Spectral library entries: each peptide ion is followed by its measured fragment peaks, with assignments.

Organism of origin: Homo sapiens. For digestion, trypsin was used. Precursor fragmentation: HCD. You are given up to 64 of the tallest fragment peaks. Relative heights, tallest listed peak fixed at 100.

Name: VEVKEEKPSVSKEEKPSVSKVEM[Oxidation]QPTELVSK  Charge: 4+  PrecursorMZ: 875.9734
129.10 98 y1-18
147.11 25 y1
201.12 47 a2
216.13 29 y2-18
228.17 29 int. VK
229.12 100 b2
234.14 80 y2
240.13 19
328.19 18 b3
333.21 23 y3
441.23 12 int. PTEL
446.30 20 y4
499.29 16 int. PSVSK
515.28 14 int. KEEK
569.33 20
585.32 24 b5
670.87 15 b12^2+
714.36 21 b6
735.39 13 b13^2+
742.41 19 b20^3+
773.44 65 y7
775.43 15 b21^3+
794.17 12 y28^4+
794.42 23 y28^4+ M+1
794.67 18 y28^4+ M+2
799.43 26
799.91 20 b14^2+
819.19 25
819.44 35
842.46 23 b7
843.91 17
844.41 26
846.95 12
855.72 11
855.96 25 y16-64^2+
859.97 13 precursor-64^4+
860.21 31 precursor-64^4+ M+1
860.46 31 precursor-64^4+ M+2
863.96 52 b15^2+
871.71 21 precursor-17^4+
871.96 22 precursor-17^4+ M+1
885.47 33
887.13 15 y24^3+
887.47 35 y24^3+ M+1
887.96 58 y16^2+
910.14 16 b24^3+
930.17 11
950.01 14
952.01 13 y17^2+
973.18 12
984.54 17 y9-64
1010.19 15
1015.86 17 y27^3+
1019.19 13 b27^3+
1037.56 11
1048.53 15 y9
1049.55 14
1057.22 19
1091.91 13
1113.59 17
1177.57 19 y10
1212.64 12 b11
1276.64 14 y11
1330.70 17
Confidence: very strong, 99%

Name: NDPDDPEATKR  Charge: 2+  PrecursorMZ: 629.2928
129.10 1
167.05 2
175.12 6 y1
184.07 8
185.06 5
185.09 4 int. DP-28
202.08 10 a2
212.07 1 b2-18
213.05 2 b2-17
213.09 9 int. DP
213.99 2
230.08 13 b2
232.00 3
255.02 9
256.00 4
257.00 1
273.03 10
274.02 3
283.02 1
284.01 13
310.10 1 b3-17
315.04 6
327.13 2 b3
328.12 35 int. DPD
351.20 9 y6^2+
404.26 2 y3
408.72 9 y7^2+
422.98 1
425.13 1 b4-17
443.14 2 int. DPDD
453.98 4
455.97 5
465.96 1
466.23 1 y8^2+
469.00 1
471.99 10
475.30 6 y4
479.97 4
497.00 19
501.23 2
505.75 7 y9-18^2+
507.98 5
509.00 1
514.76 100 y9^2+
515.33 1
521.00 2
543.46 1
557.18 3 b5
572.27 4 y10^2+
577.26 2
597.25 1
604.34 1 y5
620.78 6 precursor-17^2+
683.39 2 y6-18
684.36 1 y6-17
701.40 67 y6
738.15 1
816.43 16 y7
913.45 2 y8-18
931.46 12 y8
1028.51 33 y9
1086.23 1
Confidence: very strong, 99%

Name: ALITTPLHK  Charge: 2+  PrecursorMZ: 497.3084
110.07 17 imm. H
129.10 10 y1-18
130.09 6 y1-17
136.08 5
138.07 2
142.12 5
147.11 9 y1
156.08 10
157.13 100 a2
171.15 5
185.09 2
185.13 70 b2
187.14 10 int. IT-28
197.13 5 int. IT-18
199.18 11 int. LI-28
215.14 14 int. IT
217.14 4
227.18 2 int. LI
248.15 4
251.15 5 int. LH
253.19 9
266.16 27 y2-18
279.13 11
280.17 2
284.17 37 y2
289.18 12 y5-18^2+
298.18 4 y5^2+
298.21 5 b3
320.21 2
348.20 15 int. PLH
366.21 10
369.22 2
396.24 4 y7-18^2+
397.26 6 y3
405.25 7 y7^2+
417.71 9
438.27 3
460.82 2
476.30 10 y4-18
478.83 6
488.26 4
494.31 74 y4
506.27 2
514.28 5
532.29 6
550.30 6
577.35 8 y5-18
595.36 38 y5
634.37 7
635.39 3
643.36 12
645.38 5
652.38 2
663.39 5
664.38 2
678.39 9 y6-18
681.40 2
696.41 96 y6
706.39 4
728.44 5
791.48 10 y7-18
795.43 9
809.49 55 y7
812.44 3
Confidence: very strong, 99%